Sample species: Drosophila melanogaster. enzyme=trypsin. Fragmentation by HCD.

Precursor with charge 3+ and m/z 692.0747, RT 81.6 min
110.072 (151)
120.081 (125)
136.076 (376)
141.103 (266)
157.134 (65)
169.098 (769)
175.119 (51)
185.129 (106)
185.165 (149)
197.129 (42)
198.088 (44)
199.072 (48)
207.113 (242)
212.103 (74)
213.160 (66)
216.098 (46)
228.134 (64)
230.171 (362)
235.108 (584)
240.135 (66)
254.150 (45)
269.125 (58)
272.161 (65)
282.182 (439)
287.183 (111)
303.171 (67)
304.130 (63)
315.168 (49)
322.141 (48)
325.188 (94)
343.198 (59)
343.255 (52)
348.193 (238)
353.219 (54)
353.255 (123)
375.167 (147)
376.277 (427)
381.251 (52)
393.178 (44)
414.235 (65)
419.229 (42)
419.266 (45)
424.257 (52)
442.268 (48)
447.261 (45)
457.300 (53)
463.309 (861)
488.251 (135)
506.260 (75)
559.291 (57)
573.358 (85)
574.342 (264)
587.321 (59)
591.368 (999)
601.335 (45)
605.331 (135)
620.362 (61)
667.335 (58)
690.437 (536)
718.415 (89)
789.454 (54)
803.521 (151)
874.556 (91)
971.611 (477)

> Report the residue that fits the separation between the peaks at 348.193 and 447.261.
The gap comes to 99.068. The residue that fits is valine (V), residue mass 99.068.

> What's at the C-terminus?
K = lysine.

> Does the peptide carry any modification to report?
Yes, the peptide carries a TMT 6/10/11-plex tag on K19.

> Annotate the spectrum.
immonium Y: 136.076
int PA-CO: 141.103
int AL-CO: 157.134
int PA: 169.098
int AL: 185.129
int LV-CO: 185.165
int VP: 197.129
int QS-H2O: 198.088
a2: 207.113
int LV: 213.160
int QS: 216.098
int VQ: 228.134
whole tag: 230.171
b2: 235.108
int GVP: 254.150
int SAI: 272.161
int PAL: 282.182
y3-H2O^2: 287.183
int VQS: 315.168
int GVPA: 325.188
int SAIA: 343.198
b3: 348.193
y1: 376.277
int VPAL: 381.251
a4: 419.266
b4: 447.261
y2: 463.309
y3-H2O: 573.358
y3-NH3: 574.342
b6-H2O: 587.321
y3: 591.368
b6: 605.331
y4: 690.437
b7: 718.415
b8: 789.454
y5: 803.521
y6: 874.556
y7: 971.611

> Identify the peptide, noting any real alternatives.
YALVSAIAASGVPALVQSK[TMT6plex] (very strong)

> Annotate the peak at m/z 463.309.
At m/z 463.309: y2, corresponding to the last 2 residues (SK), charge 1+.

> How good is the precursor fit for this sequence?
Error -0.7 ppm vs. calculated m/z 692.0752.

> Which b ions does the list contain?
b2, b3, b4, b6, b7 and b8.